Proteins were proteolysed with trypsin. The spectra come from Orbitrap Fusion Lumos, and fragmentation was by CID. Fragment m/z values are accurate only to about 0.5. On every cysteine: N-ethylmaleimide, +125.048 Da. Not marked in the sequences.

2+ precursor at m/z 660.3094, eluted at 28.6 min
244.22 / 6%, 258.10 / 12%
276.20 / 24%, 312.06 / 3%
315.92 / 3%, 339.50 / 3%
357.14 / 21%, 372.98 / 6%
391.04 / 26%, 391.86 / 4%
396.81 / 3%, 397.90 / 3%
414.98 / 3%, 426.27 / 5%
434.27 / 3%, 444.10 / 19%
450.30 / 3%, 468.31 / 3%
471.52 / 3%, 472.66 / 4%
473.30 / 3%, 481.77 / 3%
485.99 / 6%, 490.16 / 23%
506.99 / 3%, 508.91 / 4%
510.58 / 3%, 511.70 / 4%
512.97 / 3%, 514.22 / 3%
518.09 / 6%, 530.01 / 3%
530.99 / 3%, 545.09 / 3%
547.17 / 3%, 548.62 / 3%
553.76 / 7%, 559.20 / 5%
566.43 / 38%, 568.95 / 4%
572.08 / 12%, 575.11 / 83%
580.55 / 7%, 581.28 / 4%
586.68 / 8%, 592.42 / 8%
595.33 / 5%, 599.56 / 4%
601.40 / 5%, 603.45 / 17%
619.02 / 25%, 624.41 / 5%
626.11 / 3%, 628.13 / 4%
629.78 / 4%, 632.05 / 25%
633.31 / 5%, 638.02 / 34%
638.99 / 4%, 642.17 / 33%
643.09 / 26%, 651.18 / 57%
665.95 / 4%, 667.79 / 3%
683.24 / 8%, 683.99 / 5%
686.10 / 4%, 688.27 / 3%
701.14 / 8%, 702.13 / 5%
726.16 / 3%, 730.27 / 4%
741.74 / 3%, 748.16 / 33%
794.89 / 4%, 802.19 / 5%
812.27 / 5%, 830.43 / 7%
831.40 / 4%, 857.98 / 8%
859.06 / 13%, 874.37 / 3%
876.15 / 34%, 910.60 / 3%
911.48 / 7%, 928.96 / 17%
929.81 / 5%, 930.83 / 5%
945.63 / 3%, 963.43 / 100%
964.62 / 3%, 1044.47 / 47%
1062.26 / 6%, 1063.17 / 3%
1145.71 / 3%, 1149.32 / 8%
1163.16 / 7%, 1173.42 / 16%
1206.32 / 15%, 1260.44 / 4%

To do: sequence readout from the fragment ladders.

The precursor appears at m/z 660.3094 with charge 2+; its neutral mass is 1318.604 Da.

Here is the y series, read from the C-terminus and starting from water plus a proton (19.018):
y2 276.20: +257.18 = a gap that may be A + W, or E + K/Q, or R + T (this step gives no order)
y3 391.04: +114.84 = D
y4 490.16: +99.12 = V
y5 619.02: +128.86 = E
y6 748.16: +129.14 = E
y7 876.15: +127.99 = K/Q
y8 963.43: +87.28 = S
y9 1149.32: +185.89 = W
y10 1206.32: +57.00 = G
Gap from the last y ion to MH+: 113.29 = L/I

For the b series, read from the N-terminus and start from a proton (1.007):
b(n) 357.14: +356.13 = a gap that may be C(+125.05) + K/Q (this step gives no order)
b(n) 444.10: +86.96 = S
b(n) 572.08: +127.98 = K/Q
b(n) 701.14: +129.06 = E
b(n) 1044.47: +343.33 = a gap that may be C(+125.05) + D (this step gives no order)
b(n) 1173.42: +128.95 = E
MH+ minus water minus the last b ion: 128.18 = K/Q

The assignment is LGWSQEEVDEK, and calculation gives its mass as 1318.604 Da. Telling L from I or K from Q takes more than these masses.

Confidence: firm, 99%
Interpreted peaks:
| m/z | ion |
|---|---|
| 258.10 | y2-H2O |
| 276.20 | y2 |
| 357.14 | b3 |
| 391.04 | y3 |
| 391.86 | y3+i |
| 444.10 | b4 |
| 490.16 | y4 |
| 572.08 | b5 |
| 575.11 | y9²⁺ |
| 619.02 | y5 |
| 651.18 | prec-H2O²⁺ |
| 683.24 | b6-H2O |
| 701.14 | b6 |
| 730.27 | y6-H2O |
| 748.16 | y6 |
| 812.27 | b7-H2O |
| 876.15 | y7 |
| 963.43 | y8 |
| 964.62 | y8+i |
| 1044.47 | b9 |
| 1149.32 | y9 |
| 1173.42 | b10 |
| 1206.32 | y10 |